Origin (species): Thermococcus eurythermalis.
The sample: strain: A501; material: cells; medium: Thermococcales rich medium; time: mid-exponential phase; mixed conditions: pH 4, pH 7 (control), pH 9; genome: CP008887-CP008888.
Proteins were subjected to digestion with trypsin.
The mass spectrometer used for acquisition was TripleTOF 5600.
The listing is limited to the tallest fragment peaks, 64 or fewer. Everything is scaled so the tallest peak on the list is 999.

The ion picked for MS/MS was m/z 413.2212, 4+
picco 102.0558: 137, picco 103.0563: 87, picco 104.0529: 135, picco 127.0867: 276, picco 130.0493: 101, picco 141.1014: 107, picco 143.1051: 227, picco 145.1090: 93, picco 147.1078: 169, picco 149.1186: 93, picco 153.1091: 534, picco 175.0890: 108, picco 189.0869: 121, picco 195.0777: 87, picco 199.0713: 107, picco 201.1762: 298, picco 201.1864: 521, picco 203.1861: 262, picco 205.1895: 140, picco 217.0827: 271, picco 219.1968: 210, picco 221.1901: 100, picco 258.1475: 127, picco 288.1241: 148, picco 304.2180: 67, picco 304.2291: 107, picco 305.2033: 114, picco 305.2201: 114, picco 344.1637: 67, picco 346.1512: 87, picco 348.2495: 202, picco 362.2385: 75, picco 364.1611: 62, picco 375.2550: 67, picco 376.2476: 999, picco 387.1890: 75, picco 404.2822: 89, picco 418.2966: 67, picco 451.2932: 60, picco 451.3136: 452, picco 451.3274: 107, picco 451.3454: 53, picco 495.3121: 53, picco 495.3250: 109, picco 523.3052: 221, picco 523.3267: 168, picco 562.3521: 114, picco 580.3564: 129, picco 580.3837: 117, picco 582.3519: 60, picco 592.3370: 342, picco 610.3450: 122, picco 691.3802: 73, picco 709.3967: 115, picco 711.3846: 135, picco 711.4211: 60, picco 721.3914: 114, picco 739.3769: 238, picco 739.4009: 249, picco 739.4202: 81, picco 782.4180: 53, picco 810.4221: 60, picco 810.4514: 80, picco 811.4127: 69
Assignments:
b1: 376.2476
y1: 451.3136
b3-H2O: 592.3370
a1: 348.2495
imm(E): 102.0558
imm(M): 104.0529
y2: 580.3564
b3: 610.3450
y3: 709.3967
y2-H2O: 562.3521
a2: 495.3250
y3-H2O: 691.3802
a3: 582.3519
b5: 810.4221
a5: 782.4180
Match: [+304.2054]-AFSEAMEEK[+304.2054]
Chance of being right: 99%
Chemical formula: C58[13C]14H116N16[15N]2O23S; Matched intensity: 31%; Backbone bonds with an ion: 6 of 8; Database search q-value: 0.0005; Protein: Pyruvate ferredoxin oxidoreductase (TEU_01655, A0A097QRN9); Protein positions: 36-44; Species: Thermococcus eurythermalis; Observed mass: 1648.856 Da; Order taken from the database: F2-S3, E4-A5